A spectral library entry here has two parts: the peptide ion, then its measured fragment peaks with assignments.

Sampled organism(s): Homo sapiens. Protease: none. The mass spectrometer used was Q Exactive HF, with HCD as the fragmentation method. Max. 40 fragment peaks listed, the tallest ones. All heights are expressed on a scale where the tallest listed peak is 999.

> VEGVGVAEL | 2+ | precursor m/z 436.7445
70.0664 104
72.0821 186 imm(V)
84.0457 67 imm(E-H2O)
84.0820 41
86.0977 554 imm(L/I)
102.0563 169 imm(E)
120.0819 34
123.1181 59
129.1035 62
132.1031 339 y1
143.1192 56
155.0827 33
157.1349 47
173.0939 33
184.0749 999
185.1304 32
189.1250 37
195.1009 203
197.1300 52
201.0886 118
201.1250 33 a2
202.1089 43
214.9867 32
216.1247 44
229.1203 43 b2
243.1360 125 y2-H2O
268.1675 35
284.6855 33
286.1421 46 b3
323.1738 30
339.1695 28
343.1641 26 int EGVG
354.2411 23
355.8938 30
396.2287 27
408.2640 29
418.2111 33
424.2218 29 b5-H2O
442.2329 33 b5
495.2616 23
Reliability: secure

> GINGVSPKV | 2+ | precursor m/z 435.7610
62.0613 46
70.0664 60 imm(P)
72.0821 80 imm(V)
75.0566 43
81.0712 44
84.0821 79 imm(K-NH3)
86.0977 154 imm(L/I)
87.0566 68 imm(N)
102.0926 605
123.1181 302
129.1035 139
143.1192 667 a2
171.1143 137 b2
172.0732 32
202.1091 52
213.8374 23
226.1569 126
234.1796 181
234.6813 279
245.1516 23
246.1834 53 y2
271.1428 23 int NGV
284.1879 149
313.1902 30 int SPK
315.2164 39
334.7303 299
335.2319 999
343.2369 173 y3
348.2400 50
430.2697 106 y4
468.3557 27
485.2899 86
486.2930 107
586.3594 49 y6
628.4213 23
629.4250 64
683.3783 28 y7-NH3
685.3967 22
686.3990 83
700.4042 108 y7
Reliability: secure